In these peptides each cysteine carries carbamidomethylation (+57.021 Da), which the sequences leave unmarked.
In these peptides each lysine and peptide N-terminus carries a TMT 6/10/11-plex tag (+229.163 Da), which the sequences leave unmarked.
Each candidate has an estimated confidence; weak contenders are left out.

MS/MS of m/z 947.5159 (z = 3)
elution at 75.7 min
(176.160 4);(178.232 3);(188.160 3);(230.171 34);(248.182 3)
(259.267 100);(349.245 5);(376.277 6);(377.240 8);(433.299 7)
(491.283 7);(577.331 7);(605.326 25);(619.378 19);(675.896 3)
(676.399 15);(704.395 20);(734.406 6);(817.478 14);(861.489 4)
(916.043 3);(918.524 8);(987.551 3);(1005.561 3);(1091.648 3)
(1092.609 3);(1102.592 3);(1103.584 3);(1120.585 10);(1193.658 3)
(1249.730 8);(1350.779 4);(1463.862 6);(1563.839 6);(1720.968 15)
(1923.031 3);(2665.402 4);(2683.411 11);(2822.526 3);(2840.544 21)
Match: FNNVLTSN(+0.98)GAEITGTKDWGK 0.99
Formula: C118[13C]12H205N28[15N]3O39; Calculated mass: 2839.5325 Da; Share of listed intensity explained: 62%; Taxon: Bacillus subtilis; Observed mass: 2839.526 Da
Assigned peaks:
| m/z | ion |
|---|---|
| 376.277 | y1 |
| 433.299 | y2 |
| 619.378 | y3 |
| 734.406 | y4 |
| 1249.730 | y7 |
| 1350.779 | y8 |
| 675.896 | y8++ |
| 1463.862 | y9 |
| 1720.968 | y12 |
| 1923.031 | y14 |
| 377.240 | b1 |
| 491.283 | b2 |
| 605.326 | b3 |
| 704.395 | b4 |
| 817.478 | b5 |
| 918.524 | b6 |
| 1005.561 | b7 |
| 1120.585 | b8 |
| 987.551 | b7-H2O |
| 349.245 | a1 |
| 577.331 | a3 |
| 676.399 | a4 |
| 2840.544 | p |
| 230.171 | tag ion |

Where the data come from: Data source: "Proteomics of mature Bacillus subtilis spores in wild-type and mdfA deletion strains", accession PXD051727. The biological material was derived from Bacillus subtilis PY79. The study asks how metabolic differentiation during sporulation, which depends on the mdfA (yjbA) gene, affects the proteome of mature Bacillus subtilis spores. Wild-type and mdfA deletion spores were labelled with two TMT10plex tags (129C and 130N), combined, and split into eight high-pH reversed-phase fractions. Conditions of this sample: strain: PY79; material: mature spores; extract: high pH reversed-phase peptide fraction; fraction: 6. Cleaved with trypsin. Spectrometer: Orbitrap Fusion.